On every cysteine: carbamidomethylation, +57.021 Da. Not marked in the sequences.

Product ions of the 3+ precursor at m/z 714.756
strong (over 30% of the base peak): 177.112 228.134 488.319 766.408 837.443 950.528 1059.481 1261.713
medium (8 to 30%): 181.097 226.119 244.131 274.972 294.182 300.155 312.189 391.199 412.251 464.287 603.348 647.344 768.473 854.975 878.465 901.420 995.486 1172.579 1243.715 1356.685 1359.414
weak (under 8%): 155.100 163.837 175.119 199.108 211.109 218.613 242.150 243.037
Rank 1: ATALGLAVAIPTLIAYN[Deamidated]SLLR
Estimated confidence: 0.90
Could also be: none close
Modifications: deamidation on N17
Formula: C99H168N24O28
Intensity explained: 55%
Bond coverage: 9 of 20
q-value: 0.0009
Taxon: Helicobacter pylori
Stretches of unproven order: A1-A3, L4-A9, P11-L13, S18-L20
Assigned peaks: [(175.119, "y1"), (181.097, "int. PT-H2O"), (199.108, "int. PT"), (226.119, "b3-H2O"), (242.150, "int. ALG"), (244.131, "b3"), (294.182, "int. IPT-H2O"), (312.189, "int. IPT"), (488.319, "y4"), (603.348, "y5"), (766.408, "y6"), (768.473, "b9"), (837.443, "y7"), (950.528, "y8"), (1243.715, "y11-H2O"), (1261.713, "y11")]

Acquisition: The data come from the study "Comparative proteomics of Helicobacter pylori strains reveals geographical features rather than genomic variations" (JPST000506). Bacterial cell lysates digested with trypsin, with phosphopeptide analysis; LC-MS/MS on Q Exactive and TripleTOF 5600 instruments. Recorded for this sample: organism: Helicobacter pylori. The digestion used trypsin.